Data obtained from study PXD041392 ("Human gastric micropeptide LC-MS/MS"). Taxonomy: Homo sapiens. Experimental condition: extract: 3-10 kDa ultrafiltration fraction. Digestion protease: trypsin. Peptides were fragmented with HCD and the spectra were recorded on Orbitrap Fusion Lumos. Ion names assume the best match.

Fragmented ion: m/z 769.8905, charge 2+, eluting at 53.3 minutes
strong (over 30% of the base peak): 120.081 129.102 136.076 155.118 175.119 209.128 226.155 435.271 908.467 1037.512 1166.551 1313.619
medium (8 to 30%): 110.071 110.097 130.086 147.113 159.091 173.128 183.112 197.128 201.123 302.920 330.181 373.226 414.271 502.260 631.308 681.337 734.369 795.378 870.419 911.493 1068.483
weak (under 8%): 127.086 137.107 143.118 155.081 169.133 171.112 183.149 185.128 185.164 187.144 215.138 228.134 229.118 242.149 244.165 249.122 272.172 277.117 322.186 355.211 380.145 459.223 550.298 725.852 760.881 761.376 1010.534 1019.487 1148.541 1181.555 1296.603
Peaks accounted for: y1+ 175.119 | y2+ 322.186 | y3+ 435.271 | y4+ 550.298 | y5+ 681.337 | y6+ 795.378 | y7+ 908.467 | y8+ 1037.512 | y9+ 1166.551 | y10+ 1313.619 | b2+ 226.155 | b3+ 373.226 | b5+ 631.308 | y9-H2O+ 1148.541 | y10-NH3+ 1296.603 | b2-NH3+ 209.128 | b3-H2O+ 355.211 | precursor-H2O++ 760.881 | precursor-NH3++ 761.376 | int(DL-CO) 201.123 | int(LN) 228.134 | int(DL) 229.118 | int(FE-CO) 249.122 | int(FE) 277.117 | immonium F 120.081
Peptide: [Delta:H(2)C(2)]-AKFEELNMDLFR, probability 80%